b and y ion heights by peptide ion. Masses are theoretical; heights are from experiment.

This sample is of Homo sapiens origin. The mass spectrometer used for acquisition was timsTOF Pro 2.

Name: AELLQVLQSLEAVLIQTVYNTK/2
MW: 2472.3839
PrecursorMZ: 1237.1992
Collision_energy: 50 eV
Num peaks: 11
362.203 76 y3
525.267 63 y4
624.335 32 y5
654.382 100 b6
725.383 37 y6
767.466 19 b7
853.441 37 y7
966.525 32 y8
982.557 18 b9
1249.715 68 y11
1378.758 18 y12

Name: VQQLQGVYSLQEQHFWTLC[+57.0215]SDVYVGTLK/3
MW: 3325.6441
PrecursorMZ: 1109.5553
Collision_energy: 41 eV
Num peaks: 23
228.134 87 b2
356.193 84 b3
418.266 28 y4
469.277 67 b4
571.282 39 y10^2+
597.336 72 b5
654.357 38 b6
680.398 44 y6
753.425 27 b7
986.489 13 b16^2+
1003.521 12 b9
1042.001 46 y17^2+
1116.605 12 b10
1141.556 27 y10
1162.573 16 y19^2+
1206.089 12 y20^2+
1287.620 55 y21^2+
1337.155 13 y22^2+
1365.665 66 y23^2+
1429.695 100 y24^2+
1486.237 12 y25^2+
1550.266 39 y26^2+
1688.835 12 y14

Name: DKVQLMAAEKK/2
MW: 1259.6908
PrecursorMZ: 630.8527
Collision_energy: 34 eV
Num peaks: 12
244.129 32 b2
275.208 100 y2
343.198 82 b3
404.250 73 y3
475.287 32 y4
546.325 70 y5
584.340 78 b5
677.365 45 y6
790.449 53 y7
918.508 68 y8
986.498 42 b9
1017.576 14 y9

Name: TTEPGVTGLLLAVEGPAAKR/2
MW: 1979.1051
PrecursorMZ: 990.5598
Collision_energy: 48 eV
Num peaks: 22
332.145 79 b3
445.288 95 y4
486.219 53 b5
542.341 30 y5
585.288 91 b6
599.362 100 y6
686.336 26 b7
728.405 34 y7
743.357 64 b8
827.473 35 y8
856.441 14 b9
898.510 60 y9
969.525 27 b10
1011.595 31 y10
1082.609 13 b11
1124.679 30 y11
1153.646 31 b12
1237.763 42 y12
1294.784 19 y13
1381.757 14 b14
1395.832 30 y14
1535.832 13 b16

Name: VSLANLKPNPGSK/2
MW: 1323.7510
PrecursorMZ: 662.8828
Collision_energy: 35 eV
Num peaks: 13
300.192 18 b3
388.219 37 y4
485.272 34 b5
502.262 21 y5
598.356 41 b6
599.315 100 y6
726.451 59 b7
727.410 62 y7
823.504 9 b8
840.494 21 y8
937.547 25 b9
954.537 18 y9
1025.574 18 y10